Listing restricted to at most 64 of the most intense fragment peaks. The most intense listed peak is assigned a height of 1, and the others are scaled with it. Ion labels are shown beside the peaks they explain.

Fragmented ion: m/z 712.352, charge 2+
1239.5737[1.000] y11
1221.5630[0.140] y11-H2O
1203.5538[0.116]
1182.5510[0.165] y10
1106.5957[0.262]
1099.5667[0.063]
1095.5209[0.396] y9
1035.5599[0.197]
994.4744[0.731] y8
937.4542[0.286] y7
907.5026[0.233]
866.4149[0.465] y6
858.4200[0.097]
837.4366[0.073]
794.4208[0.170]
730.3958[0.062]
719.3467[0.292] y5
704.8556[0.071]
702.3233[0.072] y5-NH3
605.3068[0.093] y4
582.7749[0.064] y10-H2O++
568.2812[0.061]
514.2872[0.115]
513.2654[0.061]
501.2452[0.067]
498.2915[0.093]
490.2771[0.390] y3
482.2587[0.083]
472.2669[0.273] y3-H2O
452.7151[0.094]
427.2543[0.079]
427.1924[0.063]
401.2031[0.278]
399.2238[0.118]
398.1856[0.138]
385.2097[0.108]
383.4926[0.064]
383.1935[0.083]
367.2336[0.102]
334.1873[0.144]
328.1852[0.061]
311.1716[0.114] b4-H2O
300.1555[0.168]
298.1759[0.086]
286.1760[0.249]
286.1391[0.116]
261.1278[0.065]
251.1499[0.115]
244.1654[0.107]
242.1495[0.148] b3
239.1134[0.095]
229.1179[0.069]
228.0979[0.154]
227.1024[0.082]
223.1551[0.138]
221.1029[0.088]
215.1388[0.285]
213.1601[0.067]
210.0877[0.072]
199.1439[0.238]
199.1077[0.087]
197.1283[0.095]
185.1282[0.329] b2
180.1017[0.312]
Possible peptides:
* AIGSTGAFNDW[Oxidation]IR, moderate

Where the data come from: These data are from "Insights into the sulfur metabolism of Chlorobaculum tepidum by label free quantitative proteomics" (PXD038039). Sampled organism(s): Chlorobaculum tepidum TLS. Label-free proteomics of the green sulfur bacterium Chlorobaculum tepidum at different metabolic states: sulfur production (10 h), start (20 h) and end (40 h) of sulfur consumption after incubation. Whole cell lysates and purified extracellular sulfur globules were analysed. Recorded for this sample: material: whole cell lysate; time: 20 hours post incubation. enzyme=trypsin. Peptide fragmentation: HCD.